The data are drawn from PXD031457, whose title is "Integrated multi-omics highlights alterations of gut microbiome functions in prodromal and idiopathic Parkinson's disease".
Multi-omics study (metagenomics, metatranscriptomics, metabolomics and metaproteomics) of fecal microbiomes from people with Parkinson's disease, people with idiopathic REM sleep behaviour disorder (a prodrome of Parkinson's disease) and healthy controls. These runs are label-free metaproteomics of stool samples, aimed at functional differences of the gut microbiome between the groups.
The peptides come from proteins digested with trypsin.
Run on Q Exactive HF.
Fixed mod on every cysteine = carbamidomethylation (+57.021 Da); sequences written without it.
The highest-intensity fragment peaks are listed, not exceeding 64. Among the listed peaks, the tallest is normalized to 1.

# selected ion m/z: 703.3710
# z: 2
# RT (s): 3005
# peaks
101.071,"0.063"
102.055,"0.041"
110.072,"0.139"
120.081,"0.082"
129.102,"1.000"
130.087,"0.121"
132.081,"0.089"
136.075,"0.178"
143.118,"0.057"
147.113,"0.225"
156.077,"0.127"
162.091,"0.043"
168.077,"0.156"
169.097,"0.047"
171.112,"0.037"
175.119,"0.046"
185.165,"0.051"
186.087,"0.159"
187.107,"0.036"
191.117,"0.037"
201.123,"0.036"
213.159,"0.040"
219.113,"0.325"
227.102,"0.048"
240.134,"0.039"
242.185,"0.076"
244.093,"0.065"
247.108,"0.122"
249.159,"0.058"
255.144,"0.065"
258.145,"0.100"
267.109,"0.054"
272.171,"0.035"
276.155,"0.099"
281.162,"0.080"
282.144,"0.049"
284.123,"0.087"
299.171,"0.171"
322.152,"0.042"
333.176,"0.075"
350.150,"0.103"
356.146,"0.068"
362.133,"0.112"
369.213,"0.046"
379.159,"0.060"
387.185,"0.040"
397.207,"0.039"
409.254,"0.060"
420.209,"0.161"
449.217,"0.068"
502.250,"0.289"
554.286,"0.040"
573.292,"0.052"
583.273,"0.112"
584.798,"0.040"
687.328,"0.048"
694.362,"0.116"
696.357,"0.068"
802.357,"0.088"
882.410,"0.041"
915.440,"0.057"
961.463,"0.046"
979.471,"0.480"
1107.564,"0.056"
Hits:
1. QGLKPADIYSGEK, 99%
Share of listed intensity explained: 57% | Backbone bonds with an ion: 10 of 12 | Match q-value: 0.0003 | Neutral mass: 1404.727 Da | Stretches of unproven order: Q1-G2, A6-D7
Peak annotations: 129.102 (y1-H2O), 979.471 (y9), 147.113 (y1), 136.075 (imm(Y)), 299.171 (b3), 420.209 (y4), 186.087 (b2), 168.077 (b2-H2O), 130.087 (y1-NH3), 694.362 (precursor-H2O++), 583.273 (y5), 258.145 (y2-H2O), 276.155 (y2), 284.123 (PAD internal), 281.162 (b3-H2O), 333.176 (y3), 696.357 (y6), 101.071 (a1), 409.254 (b4-H2O), 1107.564 (y10), 282.144 (b3-NH3), 961.463 (y9-H2O), 882.410 (y8), 102.055 (imm(E)), 554.286 (y10++), 397.207 (PADI internal)